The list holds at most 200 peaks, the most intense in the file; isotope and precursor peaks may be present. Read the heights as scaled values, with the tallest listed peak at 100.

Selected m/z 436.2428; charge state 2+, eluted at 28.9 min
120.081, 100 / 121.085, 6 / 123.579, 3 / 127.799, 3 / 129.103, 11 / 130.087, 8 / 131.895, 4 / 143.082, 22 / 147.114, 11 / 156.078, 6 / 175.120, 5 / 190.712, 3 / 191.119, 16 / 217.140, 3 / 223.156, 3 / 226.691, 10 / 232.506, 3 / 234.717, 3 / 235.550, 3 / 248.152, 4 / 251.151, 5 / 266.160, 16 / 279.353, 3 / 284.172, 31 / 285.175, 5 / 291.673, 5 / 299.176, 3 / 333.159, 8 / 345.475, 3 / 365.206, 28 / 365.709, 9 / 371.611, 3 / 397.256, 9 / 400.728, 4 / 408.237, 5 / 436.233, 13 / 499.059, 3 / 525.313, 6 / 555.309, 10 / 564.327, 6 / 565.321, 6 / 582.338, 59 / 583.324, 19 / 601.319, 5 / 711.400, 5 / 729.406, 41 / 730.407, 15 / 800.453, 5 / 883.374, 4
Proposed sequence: AAFGQLHK - 0.99
Theoretical neutral mass: 870.4712 Da | Share of listed intensity explained: 75% | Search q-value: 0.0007 | Protein: Interleukin enhancer-binding factor 3 (ILF3, Q12906) | Position in protein: 325-332 | Organism: Homo sapiens | Residues whose order the peaks leave open: none
Peaks accounted for:
- 120.081: F immonium
- 121.085: F immonium iso1
- 129.103: y1-H2O
- 130.087: y1-NH3
- 143.082: b2
- 147.114: y1
- 223.156: internal-LH-CO
- 251.151: internal-LH
- 266.160: y2-H2O
- 284.172: y2
- 285.175: y2 iso1
- 291.673: y5 2+
- 333.159: internal-FGQ
- 365.206: y6 2+
- 365.709: y6 2+ iso1
- 397.256: y3
- 400.728: y7 2+
- 436.233: internal-GQLH
- 525.313: y4
- 582.338: y5
- 729.406: y6
- 730.407: y6 iso1
- 800.453: y7

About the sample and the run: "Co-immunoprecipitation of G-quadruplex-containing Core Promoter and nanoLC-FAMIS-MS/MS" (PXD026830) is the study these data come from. Species sampled: Homo sapiens. Digest: trypsin. The mass spectrometer used was Orbitrap Exploris 480, with HCD as the fragmentation method.